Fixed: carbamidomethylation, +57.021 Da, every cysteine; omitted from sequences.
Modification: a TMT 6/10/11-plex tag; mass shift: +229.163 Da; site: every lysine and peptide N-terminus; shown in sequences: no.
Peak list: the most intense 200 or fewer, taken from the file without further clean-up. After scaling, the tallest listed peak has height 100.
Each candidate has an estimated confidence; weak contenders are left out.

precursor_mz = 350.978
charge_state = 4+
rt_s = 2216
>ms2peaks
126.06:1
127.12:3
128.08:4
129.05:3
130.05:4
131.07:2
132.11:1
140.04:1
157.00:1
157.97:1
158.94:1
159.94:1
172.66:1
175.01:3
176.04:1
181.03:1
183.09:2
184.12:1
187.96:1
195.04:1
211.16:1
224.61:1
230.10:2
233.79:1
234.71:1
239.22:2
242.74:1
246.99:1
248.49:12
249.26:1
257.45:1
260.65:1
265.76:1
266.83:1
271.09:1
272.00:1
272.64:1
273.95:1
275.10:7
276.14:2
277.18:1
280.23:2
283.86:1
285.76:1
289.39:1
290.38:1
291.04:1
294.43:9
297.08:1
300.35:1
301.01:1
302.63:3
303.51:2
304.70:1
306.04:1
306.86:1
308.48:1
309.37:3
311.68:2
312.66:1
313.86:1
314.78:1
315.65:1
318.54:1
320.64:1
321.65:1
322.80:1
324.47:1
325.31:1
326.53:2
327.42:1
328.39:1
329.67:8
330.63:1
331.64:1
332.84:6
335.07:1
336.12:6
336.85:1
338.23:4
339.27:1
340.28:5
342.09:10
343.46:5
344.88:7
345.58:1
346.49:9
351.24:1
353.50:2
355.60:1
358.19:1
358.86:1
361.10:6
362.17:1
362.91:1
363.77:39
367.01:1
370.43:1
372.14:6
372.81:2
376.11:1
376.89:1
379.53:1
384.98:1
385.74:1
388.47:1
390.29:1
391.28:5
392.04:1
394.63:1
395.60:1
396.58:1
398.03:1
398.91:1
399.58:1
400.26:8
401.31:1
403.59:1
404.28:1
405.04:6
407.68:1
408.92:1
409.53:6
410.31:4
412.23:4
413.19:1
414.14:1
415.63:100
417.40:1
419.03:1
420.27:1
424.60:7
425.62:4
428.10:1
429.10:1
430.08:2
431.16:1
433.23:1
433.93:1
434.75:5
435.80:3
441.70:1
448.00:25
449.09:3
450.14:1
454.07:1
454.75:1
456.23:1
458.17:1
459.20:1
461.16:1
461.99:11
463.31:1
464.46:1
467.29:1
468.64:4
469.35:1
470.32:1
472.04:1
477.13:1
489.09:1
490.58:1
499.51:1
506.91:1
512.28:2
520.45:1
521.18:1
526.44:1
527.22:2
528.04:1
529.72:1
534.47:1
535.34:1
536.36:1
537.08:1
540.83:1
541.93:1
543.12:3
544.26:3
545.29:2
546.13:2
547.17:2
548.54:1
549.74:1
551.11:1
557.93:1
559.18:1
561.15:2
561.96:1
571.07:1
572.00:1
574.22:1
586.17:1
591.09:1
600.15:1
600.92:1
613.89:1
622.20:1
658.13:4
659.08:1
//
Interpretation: KRPLSWR (0.99)
Elemental formula: C59[13C]8H111N17[15N]2O13; Bond coverage: 5 of 6; Protein match: Protein Aster-A (Gramd1a, Q8VEF1); Protein positions: 558-564
Peaks accounted for: 175.01 [y1], 361.10 [y2], 448.00 [y3], 329.67 [y5^2+], 294.43 [b1^2+], 346.49 [parent-H2O^4+], 362.17 [y2 iso1], 449.09 [y3 iso1]

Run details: The origin of the sample is Mus musculus. Proteins were subjected to digestion with trypsin. For these spectra the fragmentation method was CID. Expect fragment mass errors of up to 0.5 m/z.